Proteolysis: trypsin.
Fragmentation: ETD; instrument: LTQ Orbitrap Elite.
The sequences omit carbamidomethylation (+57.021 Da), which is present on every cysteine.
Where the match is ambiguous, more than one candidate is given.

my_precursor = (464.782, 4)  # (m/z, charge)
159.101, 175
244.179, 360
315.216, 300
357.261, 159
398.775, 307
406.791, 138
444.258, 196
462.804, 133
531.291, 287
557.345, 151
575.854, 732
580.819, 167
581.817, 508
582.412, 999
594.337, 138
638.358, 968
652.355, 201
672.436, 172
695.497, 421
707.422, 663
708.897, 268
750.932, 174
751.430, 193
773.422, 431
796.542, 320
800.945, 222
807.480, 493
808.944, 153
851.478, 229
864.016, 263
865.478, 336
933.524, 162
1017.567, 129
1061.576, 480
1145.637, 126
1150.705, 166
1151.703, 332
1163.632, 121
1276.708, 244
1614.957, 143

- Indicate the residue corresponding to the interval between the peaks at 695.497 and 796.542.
  The distance between the peaks is 101.045, which fits the residue mass of threonine (T), 101.048.

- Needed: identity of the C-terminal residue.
  It is lysine (K).

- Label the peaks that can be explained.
  244.179 = z2 +LK, 357.261 = z3 +I, 582.412 = z5 +KP, 695.497 = z6 +I, 796.542 = z7 +T, 398.775 = z7²⁺, 462.804 = z8²⁺ +Q, 1150.705 = z10 +EP, 575.854 = z10²⁺, 594.337 = c5, 707.422 = c6 +L, 933.524 = c8 +EP, 1061.576 = c9 +Q, 531.291 = c9²⁺, 581.817 = c10²⁺ +T, 638.358 = c11²⁺ +I, 750.932 = c13²⁺ +KP, 807.480 = c14²⁺ +I, 864.016 = c15²⁺ +L, 1151.703 = z10+H, 751.430 = c13²⁺+i

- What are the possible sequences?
  EPRPPLEPQTIKPILK (0.99)

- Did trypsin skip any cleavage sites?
  No.

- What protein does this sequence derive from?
  Stalled ribosome sensor GCN1 (Gcn1, E9PVA8), residues 2580 to 2595.